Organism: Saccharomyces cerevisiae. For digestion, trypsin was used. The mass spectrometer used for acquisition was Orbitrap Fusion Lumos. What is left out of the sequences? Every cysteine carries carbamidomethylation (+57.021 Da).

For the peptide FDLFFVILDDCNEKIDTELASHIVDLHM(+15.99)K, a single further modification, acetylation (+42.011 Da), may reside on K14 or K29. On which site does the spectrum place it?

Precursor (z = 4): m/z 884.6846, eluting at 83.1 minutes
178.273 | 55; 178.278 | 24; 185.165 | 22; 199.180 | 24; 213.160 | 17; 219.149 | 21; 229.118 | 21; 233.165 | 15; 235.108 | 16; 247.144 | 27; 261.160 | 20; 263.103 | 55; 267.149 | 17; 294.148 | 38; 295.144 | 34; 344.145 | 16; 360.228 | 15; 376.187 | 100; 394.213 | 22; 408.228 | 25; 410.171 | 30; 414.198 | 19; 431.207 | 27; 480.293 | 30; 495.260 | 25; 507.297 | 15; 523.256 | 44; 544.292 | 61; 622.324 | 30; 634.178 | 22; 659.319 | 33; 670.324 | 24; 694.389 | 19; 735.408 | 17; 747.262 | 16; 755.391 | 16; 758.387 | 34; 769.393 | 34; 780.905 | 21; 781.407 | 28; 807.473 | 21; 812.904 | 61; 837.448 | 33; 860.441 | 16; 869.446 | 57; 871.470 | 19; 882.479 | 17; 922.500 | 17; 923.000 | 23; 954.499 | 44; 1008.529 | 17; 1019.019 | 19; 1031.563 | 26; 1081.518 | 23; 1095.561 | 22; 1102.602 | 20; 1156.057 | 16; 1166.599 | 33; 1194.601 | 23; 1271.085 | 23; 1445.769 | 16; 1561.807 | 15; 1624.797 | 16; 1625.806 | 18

K14, not K29, is consistent with y4 at 544.292, y14++ at 812.904 and y15++ at 869.446. With the modification at K14, the peptide reads FDLFFVILDDCNEK(+42.01)IDTELASHIVDLHM(+15.99)K.

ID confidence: 0.90
Annotated peaks: y2 = 294.148 | y3 = 431.207 | y4 = 544.292 | y5 = 659.319 | y6 = 758.387 | y7 = 871.470 | y8 = 1008.529 | y9 = 1095.561 | y10 = 1166.599 | y13++ = 755.391 | y14 = 1624.797 | y14++ = 812.904 | y15++ = 869.446 | y16++ = 954.499 | y17++ = 1019.019 | y19++ = 1156.057 | y21++ = 1271.085 | b2 = 263.103 | b3 = 376.187 | b4 = 523.256 | b5 = 670.324 | b6 = 769.393 | b7 = 882.479 | y4-CH4SO = 480.293 | y6-CH4SO = 694.389 | y7-CH4SO = 807.473 | y9-CH4SO = 1031.563 | y10-CH4SO = 1102.602 | y13-CH4SO = 1445.769 | y14-CH4SO++ = 780.905 | y15-CH4SO++ = 837.448 | y15-H2O++ = 860.441 | y16-CH4SO++ = 922.500 | a2 = 235.108 | a4 = 495.260 | VI-CO internal = 185.165 | VI internal = 213.160 | FV-CO internal = 219.149 | DL internal = 229.118 | LF-CO internal = 233.165 | FV internal = 247.144 | LF internal = 261.160 | FF-CO internal = 267.149 | FF internal = 295.144 | LDD internal = 344.145 | FVI internal = 360.228 | FFV internal = 394.213 | LFF internal = 408.228 | NEK(+42.01) internal = 414.198 | LFFV internal = 507.297 | y14-CH4SO++ isotope = 781.407 | y16-CH4SO++ isotope = 923.000 | y14 isotope = 1625.806